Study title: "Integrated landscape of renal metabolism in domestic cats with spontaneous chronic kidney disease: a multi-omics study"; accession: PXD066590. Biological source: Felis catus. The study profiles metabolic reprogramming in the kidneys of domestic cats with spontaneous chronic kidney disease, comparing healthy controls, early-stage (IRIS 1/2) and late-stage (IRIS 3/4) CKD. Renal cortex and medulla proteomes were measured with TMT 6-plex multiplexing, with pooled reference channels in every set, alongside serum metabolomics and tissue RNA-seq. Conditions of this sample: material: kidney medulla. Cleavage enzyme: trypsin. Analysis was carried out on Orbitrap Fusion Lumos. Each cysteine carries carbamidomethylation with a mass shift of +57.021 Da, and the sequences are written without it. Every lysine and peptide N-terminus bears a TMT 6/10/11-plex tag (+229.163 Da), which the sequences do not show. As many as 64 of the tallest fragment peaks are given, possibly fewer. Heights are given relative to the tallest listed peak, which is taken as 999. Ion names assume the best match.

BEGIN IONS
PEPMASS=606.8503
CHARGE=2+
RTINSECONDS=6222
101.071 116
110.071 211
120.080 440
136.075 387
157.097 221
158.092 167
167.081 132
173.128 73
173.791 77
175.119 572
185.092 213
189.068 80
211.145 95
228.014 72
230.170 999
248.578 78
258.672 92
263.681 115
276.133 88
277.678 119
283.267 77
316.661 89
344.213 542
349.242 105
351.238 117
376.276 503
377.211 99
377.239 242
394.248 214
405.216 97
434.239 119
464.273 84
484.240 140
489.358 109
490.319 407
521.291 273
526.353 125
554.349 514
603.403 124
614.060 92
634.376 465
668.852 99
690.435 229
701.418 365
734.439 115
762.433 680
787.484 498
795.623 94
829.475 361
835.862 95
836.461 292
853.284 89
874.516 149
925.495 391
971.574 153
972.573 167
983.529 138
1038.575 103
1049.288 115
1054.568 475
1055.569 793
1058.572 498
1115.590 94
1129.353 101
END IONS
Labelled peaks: 101.071: immonium Q; 120.080: immonium F; 136.075: immonium Y; 158.092: y1-NH3+; 175.119: y1+; 230.170: cleaved tag; 349.242: a1+; 377.239: b1+; 405.216: int LQY; 434.239: y3-NH3+; 464.273: b2+; 521.291: b3+; 634.376: b4+; 734.439: a5+; 762.433: b5+; 836.461: y7+; 925.495: b6+; 1038.575: b7+
Best hit: FSGLQYLR [99%]
Chemical formula: C54[13C]4H90N13[15N]O14
Theoretical neutral mass: 1211.6865 Da
Precursor error: -0.4 ppm
Explained intensity: 38%
Source protein: Lumican (LUM, A0ABI7X631)
Residues: 229-236
Taxon: Felis catus